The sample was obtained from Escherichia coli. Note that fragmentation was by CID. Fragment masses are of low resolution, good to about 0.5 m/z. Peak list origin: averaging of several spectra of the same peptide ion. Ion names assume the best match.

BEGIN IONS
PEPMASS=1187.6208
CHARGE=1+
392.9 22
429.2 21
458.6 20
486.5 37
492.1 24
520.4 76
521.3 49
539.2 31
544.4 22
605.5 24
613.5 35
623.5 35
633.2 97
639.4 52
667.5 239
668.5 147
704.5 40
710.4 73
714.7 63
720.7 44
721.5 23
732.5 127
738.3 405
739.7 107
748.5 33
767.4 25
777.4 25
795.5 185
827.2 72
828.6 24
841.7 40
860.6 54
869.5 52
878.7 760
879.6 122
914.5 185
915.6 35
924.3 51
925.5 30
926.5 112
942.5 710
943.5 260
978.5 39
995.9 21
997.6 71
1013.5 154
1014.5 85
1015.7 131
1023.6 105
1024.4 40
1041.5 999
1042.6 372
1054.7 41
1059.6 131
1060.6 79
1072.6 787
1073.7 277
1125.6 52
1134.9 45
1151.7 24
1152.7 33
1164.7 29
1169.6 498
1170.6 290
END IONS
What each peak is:
y8: 878.7
y9: 1015.7
y10: 1072.6
b6: 667.5
b7: 738.3
b8: 795.5
b9: 942.5
b10: 1041.5
b10-H2O: 1023.6
a9: 914.5
a10: 1013.5
precursor-H2O: 1169.6
y8 M+1: 879.6
b9 M+1: 943.5
b10-H2O M+1: 1024.4
b10 M+1: 1042.6
y10 M+1: 1073.7
Proposed peptide: DGHPLFAGFVK (0.99)
Modified residues: none
Explained intensity: 70%
Bond coverage: 8 of 10
Protein: CTP synthase (pyrG, P0A7E5)
Position in protein: 524-534
Residues the ladder does not order: P4-F6